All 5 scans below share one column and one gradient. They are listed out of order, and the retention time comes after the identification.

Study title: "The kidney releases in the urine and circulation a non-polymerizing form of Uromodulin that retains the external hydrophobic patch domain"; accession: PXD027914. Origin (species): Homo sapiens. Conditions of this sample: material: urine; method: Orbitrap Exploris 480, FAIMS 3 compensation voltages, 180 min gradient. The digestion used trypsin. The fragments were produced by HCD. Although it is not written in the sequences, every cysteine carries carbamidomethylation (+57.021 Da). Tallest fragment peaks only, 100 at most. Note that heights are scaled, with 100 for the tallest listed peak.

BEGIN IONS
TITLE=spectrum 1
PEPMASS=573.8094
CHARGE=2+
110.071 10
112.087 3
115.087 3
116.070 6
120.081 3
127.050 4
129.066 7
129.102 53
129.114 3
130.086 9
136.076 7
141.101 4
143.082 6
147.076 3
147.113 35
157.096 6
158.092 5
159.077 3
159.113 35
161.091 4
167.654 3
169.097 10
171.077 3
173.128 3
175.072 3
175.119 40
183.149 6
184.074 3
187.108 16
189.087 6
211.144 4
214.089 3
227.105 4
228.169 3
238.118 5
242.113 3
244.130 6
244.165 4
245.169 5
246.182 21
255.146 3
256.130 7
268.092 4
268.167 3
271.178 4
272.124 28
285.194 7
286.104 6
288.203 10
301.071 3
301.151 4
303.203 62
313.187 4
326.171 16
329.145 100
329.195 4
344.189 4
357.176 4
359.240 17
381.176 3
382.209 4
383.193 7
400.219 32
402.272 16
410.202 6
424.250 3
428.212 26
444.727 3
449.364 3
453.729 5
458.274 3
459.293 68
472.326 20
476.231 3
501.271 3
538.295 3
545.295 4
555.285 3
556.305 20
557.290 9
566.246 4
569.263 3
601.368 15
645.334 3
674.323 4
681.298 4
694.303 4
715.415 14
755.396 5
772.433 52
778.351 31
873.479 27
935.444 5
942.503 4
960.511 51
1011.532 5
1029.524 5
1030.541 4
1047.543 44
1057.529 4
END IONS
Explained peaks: y1 +R at 175.119; y2 +I at 288.203; y3 +A at 359.240; y4 +L at 472.326; y5 +E at 601.368; y6 +N at 715.415; y7 +G at 772.433; y8 +T at 873.479; y9 +S at 960.511; y10 +S at 1047.543; b2 +VS at 187.108; y1-NH3 at 158.092; y2-NH3 at 271.178; y9-H2O at 942.503; y10-H2O at 1029.524; b2-H2O at 169.097; b3-H2O at 256.130; b4-H2O at 357.176; a2 at 159.113; int NELA at 428.212; Imm-R-NH3 at 112.087; Imm-R at 129.114
Ranking:
- VSSTGNELAIR - high
Elution time: 28.5 minutes

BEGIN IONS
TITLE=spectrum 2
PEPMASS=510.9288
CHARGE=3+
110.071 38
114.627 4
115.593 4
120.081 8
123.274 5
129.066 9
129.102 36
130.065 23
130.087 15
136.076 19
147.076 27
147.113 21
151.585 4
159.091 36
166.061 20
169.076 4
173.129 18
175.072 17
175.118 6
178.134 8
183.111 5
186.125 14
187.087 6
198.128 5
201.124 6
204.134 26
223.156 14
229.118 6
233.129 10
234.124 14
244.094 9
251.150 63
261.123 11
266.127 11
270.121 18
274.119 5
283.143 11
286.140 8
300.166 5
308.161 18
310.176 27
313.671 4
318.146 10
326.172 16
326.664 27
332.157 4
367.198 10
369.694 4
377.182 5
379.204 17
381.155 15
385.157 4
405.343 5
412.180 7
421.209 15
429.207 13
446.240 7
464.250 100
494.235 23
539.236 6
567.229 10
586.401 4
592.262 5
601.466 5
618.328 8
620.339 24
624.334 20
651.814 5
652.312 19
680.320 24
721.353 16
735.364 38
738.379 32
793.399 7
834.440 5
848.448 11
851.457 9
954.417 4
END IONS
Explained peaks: y1 +K at 147.113; y2 +Y at 310.176; y5 +GKE at 624.334; y6 +N at 738.379; y6++ at 369.694; y7 +L at 851.457; b2 +LH at 251.150; b4 +QD at 494.235; b5 +W at 680.320; b6 +L at 793.399; y1-H2O at 129.102; y1-NH3 at 130.087; y2-NH3++ at 147.076; y3-H2O at 421.209; y6-NH3 at 721.353; y7-NH3 at 834.440; a2 at 223.156; int NGK at 300.166; int NGKE at 429.207; int HQDW at 567.229; Imm-H at 110.071; Imm-Y at 136.076; Imm-W at 159.091
Ranking:
- LHQDWLNGKEYK - high
Elution time: 33.9 minutes

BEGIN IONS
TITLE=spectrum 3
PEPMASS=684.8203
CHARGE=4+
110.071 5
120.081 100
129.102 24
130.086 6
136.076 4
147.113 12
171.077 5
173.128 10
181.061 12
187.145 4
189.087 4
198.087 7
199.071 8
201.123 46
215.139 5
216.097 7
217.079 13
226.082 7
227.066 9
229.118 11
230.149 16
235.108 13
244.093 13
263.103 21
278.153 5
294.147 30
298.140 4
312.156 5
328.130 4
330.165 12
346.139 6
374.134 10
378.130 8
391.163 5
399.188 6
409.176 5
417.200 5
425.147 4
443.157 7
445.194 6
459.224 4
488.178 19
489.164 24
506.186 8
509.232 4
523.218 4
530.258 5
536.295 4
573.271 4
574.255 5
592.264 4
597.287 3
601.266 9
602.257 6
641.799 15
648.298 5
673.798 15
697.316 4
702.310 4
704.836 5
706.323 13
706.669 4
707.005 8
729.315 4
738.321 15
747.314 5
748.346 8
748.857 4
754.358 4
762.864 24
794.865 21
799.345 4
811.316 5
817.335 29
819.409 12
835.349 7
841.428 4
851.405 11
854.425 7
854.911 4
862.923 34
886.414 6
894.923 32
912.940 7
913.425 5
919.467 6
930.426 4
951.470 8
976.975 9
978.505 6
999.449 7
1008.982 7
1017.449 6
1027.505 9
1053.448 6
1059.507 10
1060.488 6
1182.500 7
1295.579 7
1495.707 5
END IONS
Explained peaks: y1 +K at 147.113; y2 +M[+15.9949] at 294.147; y3 +D at 409.176; y4 +N at 523.218; y7 +CGA at 811.316; y9 +LE at 1053.448; y11++ +HR at 673.798; y12++ +E at 738.321; y13++ +L at 794.865; y14++ +L at 851.405; y15++ +S at 894.923; y16++ +I at 951.470; y17++ +D at 1008.982; y18++ +T at 1059.507; y18+++ at 706.669; b2 +QD at 244.093; b3 +F at 391.163; b4 +N[+0.9840] at 506.186; b7 +ITD at 835.349; b22++ at 1295.579; y1-H2O at 129.102; y1-NH3 at 130.086; y2-CH4SO at 230.149; y5-CH4SO at 530.258; y7-CH4SO at 747.314; y11-CH4SO++ at 641.799; y12-CH4SO++ at 706.323; y12-H2O++ at 729.315; y13-CH4SO++ at 762.864; y14-CH4SO++ at 819.409; y15-CH4SO++ at 862.923; y15-NH3++ at 886.414; y16-CH4SO++ at 919.467; y17-CH4SO++ at 976.975; y18-CH4SO++ at 1027.505; b2-H2O at 226.082; b2-NH3 at 227.066; b3-NH3 at 374.134; b4-H2O at 488.178; b4-NH3 at 489.164; b5-H2O at 601.266; b6-H2O at 702.310; b7-H2O at 817.335; b8-H2O at 930.426; b9-H2O at 1017.449; a2 at 216.097; int IS-CO at 173.128; int IT-CO at 187.145; int IS at 201.123; int IT at 215.139; int N[+0.9840]I at 229.118; int DF-CO at 235.108; int DF at 263.103; int N[+0.9840]IT-H2O at 312.156; int N[+0.9840]IT at 330.165; int DFN[+0.9840] at 378.130; int TDIS at 417.200; int N[+0.9840]ITD at 445.194; int LEHR at 536.295; Imm-H at 110.071; Imm-F at 120.081; y18+++ 13C at 707.005
Ranking:
- QDFN[+0.9840]ITDISLLEHRLECGANDM[+15.9949]K - high
Elution time: 117.7 minutes

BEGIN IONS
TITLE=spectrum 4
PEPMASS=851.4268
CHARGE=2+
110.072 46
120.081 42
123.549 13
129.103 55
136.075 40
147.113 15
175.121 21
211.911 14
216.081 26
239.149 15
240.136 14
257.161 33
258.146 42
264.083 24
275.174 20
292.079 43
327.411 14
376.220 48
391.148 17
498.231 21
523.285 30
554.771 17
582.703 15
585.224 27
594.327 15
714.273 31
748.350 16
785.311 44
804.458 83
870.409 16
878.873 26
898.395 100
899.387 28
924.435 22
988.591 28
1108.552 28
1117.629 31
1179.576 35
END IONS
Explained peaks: y1 +K at 147.113; y2 +Q at 275.174; y3 +T at 376.220; y4 +F at 523.285; y5 +A at 594.327; y7 +PL at 804.458; y9 +AL at 988.591; y10 +E at 1117.629; b2 +CM at 292.079; b3 +V at 391.148; b5 +GH at 585.224; b6 +E at 714.273; b7 +A at 785.311; b8 +L at 898.395; b9++ +P at 498.231; b10++ +L at 554.771; b11 +A at 1179.576; y1-H2O at 129.103; y2-H2O at 257.161; y2-NH3 at 258.146; a2 at 264.083; Imm-H at 110.072; Imm-F at 120.081
Ranking:
- CMVGHEALPLAFTQK - high
Elution time: 66.6 minutes

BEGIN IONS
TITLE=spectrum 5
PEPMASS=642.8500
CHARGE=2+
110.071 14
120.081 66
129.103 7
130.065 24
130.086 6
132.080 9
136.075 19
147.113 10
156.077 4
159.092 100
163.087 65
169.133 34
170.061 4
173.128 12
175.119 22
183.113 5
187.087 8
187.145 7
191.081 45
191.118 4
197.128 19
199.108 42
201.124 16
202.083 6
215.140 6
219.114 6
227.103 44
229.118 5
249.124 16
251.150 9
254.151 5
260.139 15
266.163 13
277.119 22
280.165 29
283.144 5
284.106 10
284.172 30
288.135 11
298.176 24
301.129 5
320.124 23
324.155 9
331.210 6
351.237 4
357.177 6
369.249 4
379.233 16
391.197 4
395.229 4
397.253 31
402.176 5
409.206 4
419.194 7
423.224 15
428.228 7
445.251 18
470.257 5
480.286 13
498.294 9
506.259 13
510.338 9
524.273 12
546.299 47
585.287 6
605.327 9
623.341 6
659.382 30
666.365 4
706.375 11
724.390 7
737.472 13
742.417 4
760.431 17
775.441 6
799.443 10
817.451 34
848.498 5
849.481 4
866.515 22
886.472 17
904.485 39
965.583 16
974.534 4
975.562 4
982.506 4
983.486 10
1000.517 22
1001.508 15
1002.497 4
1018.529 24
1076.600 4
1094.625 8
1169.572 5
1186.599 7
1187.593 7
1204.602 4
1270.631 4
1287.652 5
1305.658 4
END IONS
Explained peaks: y1 +K at 147.113; y2 +H at 284.172; y3 +L at 397.253; y4 +I at 510.338; y6 +NL at 737.472; y7 +E at 866.515; y8 +V at 965.583; y9 +E at 1094.625; b1 +[+43.0058]-F at 191.081; b2 +E at 320.124; b3 +V at 419.194; y1-H2O at 129.103; y1-NH3 at 130.086; y2-H2O at 266.163; y7-H2O at 848.498; y7-NH3 at 849.481; y9-H2O at 1076.600; a1 at 163.087; a3 at 391.197; int ENL at 357.177; Imm-H at 110.071; Imm-F at 120.081
Ranking:
- [+43.0058]-FEVENLILHK - fairly high
Elution time: 111.1 minutes